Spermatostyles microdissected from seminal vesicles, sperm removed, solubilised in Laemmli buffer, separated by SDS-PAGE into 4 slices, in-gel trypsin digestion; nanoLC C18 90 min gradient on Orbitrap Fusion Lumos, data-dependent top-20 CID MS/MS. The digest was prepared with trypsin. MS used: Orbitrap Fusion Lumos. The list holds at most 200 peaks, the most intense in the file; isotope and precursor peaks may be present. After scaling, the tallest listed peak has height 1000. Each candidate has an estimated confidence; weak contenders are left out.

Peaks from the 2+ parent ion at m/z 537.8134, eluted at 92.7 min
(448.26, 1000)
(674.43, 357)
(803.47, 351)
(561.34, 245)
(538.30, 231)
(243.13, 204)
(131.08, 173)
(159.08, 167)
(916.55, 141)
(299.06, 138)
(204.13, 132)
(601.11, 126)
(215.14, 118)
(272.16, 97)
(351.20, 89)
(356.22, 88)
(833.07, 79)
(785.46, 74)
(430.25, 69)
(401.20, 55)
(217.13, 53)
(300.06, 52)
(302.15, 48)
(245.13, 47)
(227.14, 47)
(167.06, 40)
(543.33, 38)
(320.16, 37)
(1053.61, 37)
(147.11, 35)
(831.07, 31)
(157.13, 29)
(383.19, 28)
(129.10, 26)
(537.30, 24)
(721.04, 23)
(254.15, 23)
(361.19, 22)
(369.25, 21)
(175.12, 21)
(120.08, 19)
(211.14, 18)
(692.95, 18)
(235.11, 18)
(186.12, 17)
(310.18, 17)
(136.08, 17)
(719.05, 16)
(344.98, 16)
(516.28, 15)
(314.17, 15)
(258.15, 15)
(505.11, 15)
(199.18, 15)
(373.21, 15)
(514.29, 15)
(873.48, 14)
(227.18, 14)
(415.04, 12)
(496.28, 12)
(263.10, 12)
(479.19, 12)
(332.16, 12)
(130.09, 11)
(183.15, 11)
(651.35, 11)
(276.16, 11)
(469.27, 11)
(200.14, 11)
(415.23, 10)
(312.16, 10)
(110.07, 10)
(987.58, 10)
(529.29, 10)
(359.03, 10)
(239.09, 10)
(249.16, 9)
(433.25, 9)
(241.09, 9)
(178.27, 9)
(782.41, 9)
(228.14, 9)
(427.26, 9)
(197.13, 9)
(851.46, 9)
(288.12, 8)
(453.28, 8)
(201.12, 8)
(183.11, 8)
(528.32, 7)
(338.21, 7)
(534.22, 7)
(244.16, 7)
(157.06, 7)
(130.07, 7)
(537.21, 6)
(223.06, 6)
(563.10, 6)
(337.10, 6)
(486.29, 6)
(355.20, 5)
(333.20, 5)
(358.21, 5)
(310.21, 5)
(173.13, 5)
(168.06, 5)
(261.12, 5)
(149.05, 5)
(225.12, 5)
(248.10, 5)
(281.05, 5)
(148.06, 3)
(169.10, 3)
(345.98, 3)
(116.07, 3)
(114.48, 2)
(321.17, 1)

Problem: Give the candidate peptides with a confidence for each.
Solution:
- SALELIPFGK (99%)

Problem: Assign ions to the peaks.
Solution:
| m/z | ion |
|---|---|
| 120.08 | immonium F |
| 129.10 | y1-18 |
| 130.09 | y1-17 |
| 131.08 | a2 |
| 147.11 | y1 |
| 159.08 | b2 |
| 183.15 | int(IP-28) |
| 186.12 | y2-18 |
| 199.18 | int(LI-28) |
| 204.13 | y2 |
| 211.14 | int(IP) |
| 215.14 | int(LE-28) |
| 217.13 | int(PF-28) |
| 225.12 | int(LE-18) |
| 227.18 | int(LI) |
| 243.13 | int(LE) |
| 244.16 | a3 |
| 245.13 | int(PF) |
| 254.15 | b3-18 |
| 272.16 | b3 |
| 302.15 | int(PFG) |
| 314.17 | int(ALE) |
| 333.20 | y3-18 |
| 338.21 | int(LEL-18) |
| 351.20 | y3 |
| 356.22 | int(LEL) |
| 358.21 | int(IPF) |
| 373.21 | a4 |
| 383.19 | b4-18 |
| 401.20 | b4 |
| 415.23 | int(IPFG) |
| 427.26 | int(ALEL) |
| 430.25 | y4-18 |
| 448.26 | y4 |
| 496.28 | b5-18 |
| 514.29 | b5 |
| 561.34 | y5 |
| 674.43 | y6 |
| 785.46 | y7-18 |
| 803.47 | y7 |
| 916.55 | y8 |

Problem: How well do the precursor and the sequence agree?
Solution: Compared with the calculated m/z (537.8133), the error amounts to +0.1 ppm.

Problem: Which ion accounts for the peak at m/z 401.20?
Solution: The ion b4 accounts for m/z 401.20: the first 4 residues (SALE), charge 1+.

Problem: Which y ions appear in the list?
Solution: y1, y2, y3, y4, y5, y6, y7 and y8.